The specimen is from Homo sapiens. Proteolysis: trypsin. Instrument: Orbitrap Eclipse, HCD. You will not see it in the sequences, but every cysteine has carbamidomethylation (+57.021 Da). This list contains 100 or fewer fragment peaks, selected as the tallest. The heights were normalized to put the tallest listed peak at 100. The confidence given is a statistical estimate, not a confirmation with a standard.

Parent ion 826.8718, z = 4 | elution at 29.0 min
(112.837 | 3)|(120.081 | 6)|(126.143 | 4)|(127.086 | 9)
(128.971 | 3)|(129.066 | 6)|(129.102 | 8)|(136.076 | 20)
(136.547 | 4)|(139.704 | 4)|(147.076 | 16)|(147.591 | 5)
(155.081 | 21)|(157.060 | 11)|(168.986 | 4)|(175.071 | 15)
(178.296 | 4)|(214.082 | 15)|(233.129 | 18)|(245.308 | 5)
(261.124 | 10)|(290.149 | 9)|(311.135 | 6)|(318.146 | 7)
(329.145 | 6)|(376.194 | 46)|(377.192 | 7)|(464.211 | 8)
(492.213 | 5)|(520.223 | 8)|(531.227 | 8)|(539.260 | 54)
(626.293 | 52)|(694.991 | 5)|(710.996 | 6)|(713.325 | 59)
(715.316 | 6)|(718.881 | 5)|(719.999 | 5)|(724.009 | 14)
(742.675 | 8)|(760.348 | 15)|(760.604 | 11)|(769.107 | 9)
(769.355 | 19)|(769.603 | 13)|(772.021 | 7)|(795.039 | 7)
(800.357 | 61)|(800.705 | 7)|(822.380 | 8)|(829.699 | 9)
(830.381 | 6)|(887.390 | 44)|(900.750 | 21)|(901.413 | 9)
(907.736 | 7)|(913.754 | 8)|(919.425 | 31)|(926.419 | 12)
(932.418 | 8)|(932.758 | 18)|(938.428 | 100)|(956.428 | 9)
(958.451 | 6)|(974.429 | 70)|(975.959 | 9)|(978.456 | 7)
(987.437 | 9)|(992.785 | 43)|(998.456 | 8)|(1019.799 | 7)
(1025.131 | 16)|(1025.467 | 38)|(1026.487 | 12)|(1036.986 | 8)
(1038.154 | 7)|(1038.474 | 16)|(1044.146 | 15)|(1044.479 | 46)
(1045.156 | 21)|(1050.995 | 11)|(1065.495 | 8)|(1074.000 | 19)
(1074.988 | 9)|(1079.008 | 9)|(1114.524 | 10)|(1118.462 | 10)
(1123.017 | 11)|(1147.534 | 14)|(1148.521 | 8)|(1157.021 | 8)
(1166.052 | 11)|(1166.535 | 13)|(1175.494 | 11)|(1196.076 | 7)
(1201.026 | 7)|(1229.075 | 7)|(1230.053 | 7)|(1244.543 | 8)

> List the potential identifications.
SSGPYGGGGQYFAKPRNQGGYGGSSSSSSYGSGR
Probability correct: 99%

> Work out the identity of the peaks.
[(376.194, "y4"), (539.260, "y5"), (626.293, "y6"), (713.325, "y7"), (800.357, "y8"), (887.390, "y9"), (974.429, "y10"), (531.227, "y11^2"), (1118.462, "y12"), (1175.494, "y13"), (1038.474, "y21^2"), (1074.000, "y22^2"), (1147.534, "y23^2"), (1229.075, "y24^2"), (919.425, "y28^3"), (938.428, "y29^3"), (992.785, "y30^3"), (769.107, "y31^4"), (1044.146, "y32^3"), (175.071, "b2"), (329.145, "b4"), (492.213, "b5"), (1065.495, "b21^2"), (1166.052, "b24^2"), (1025.131, "b32^3"), (261.124, "y5-18^2"), (157.060, "b2-18"), (214.082, "b3-18"), (311.135, "b4-18"), (1157.021, "b24-18^2"), (1201.026, "b25-17^2"), (1244.543, "b26-17^2"), (147.076, "a2"), (822.380, "precursor-18^4"), (127.086, "internal GP-28"), (155.081, "internal GP"), (318.146, "internal GPY"), (120.081, "imm F"), (136.076, "imm Y"), (769.355, "y31^4 iso1"), (769.603, "y31^4 iso2"), (1025.467, "b32^3 iso1"), (1044.479, "y32^3 iso1")]